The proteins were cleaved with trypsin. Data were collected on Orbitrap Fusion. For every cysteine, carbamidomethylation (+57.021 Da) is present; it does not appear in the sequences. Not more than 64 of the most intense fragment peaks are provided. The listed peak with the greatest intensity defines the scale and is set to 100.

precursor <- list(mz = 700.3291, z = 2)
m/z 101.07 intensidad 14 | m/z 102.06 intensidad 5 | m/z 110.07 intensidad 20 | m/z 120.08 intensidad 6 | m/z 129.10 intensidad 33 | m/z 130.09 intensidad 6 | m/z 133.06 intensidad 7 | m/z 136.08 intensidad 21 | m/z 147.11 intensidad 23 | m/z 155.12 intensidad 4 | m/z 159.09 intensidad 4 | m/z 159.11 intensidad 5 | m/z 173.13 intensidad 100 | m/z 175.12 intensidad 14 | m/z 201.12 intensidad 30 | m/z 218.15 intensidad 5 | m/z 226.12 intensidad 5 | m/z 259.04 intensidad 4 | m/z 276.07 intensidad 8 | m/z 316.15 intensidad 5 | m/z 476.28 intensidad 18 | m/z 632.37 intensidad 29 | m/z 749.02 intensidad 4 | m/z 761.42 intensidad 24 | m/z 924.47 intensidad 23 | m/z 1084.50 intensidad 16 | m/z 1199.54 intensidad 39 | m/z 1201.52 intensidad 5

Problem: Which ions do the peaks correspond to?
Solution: 102.06 -> E immonium | 136.08 -> Y immonium | 173.13 -> a2 | 175.12 -> y1 | 201.12 -> b2 | 276.07 -> int. DC | 316.15 -> b3 | 476.28 -> y4 | 632.37 -> y6 | 761.42 -> y7 | 924.47 -> y8 | 1084.50 -> y9 | 1199.54 -> y10

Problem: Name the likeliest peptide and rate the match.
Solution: {"TVDCYEGVTVTR": "secure"}

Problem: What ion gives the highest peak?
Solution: The ion a2 gives the peak at m/z 173.13; it corresponds to the first 2 residues (TV), charge 1+, minus CO.

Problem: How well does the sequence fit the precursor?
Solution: Calculation gives m/z 700.3297, hence an error of -0.9 ppm.